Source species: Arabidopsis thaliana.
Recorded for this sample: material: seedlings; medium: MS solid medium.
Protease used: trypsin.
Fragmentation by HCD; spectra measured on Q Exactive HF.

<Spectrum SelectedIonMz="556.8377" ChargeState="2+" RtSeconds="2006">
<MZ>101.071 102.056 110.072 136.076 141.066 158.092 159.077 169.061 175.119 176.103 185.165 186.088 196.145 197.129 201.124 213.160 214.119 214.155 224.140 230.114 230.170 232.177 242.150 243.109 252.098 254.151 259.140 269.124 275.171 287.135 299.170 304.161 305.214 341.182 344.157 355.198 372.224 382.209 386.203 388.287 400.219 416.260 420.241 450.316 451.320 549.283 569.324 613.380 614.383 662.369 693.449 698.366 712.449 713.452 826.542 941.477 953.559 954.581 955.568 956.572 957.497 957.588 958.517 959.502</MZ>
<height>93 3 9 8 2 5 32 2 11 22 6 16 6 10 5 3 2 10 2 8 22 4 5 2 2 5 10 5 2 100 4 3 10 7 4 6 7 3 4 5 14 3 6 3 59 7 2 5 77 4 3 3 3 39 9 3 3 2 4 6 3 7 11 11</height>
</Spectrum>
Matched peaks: 451.32 [y1 +K[TMTpro]], 614.38 [y2 +Y], 713.45 [y3 +V], 826.54 [y4 +I], 159.08 [b2 +TG], 287.14 [b3 +Q], 400.22 [b4 +I], 141.07 [b2-18], 269.12 [b3-18], 382.21 [b4-18], 259.14 [a3], 372.22 [a4], 158.09 [GQ-28 internal], 185.17 [IV-28 internal], 186.09 [GQ internal], 213.16 [IV internal], 214.16 [QI-28 internal], 242.15 [QI internal], 299.17 [GQI internal], 101.07 [imm Q], 136.08 [imm Y], 305.21 [tag ion]
Putative peptide: TGQIVYK[TMTpro] [secure]
Formula: C45[13C]7H86N10[15N]2O14 | Share of listed intensity explained: 69% | Bond coverage: 5 of 6 | Precursor neutral mass: 1111.661 Da | Order not fixed by the main ion series: T1-G2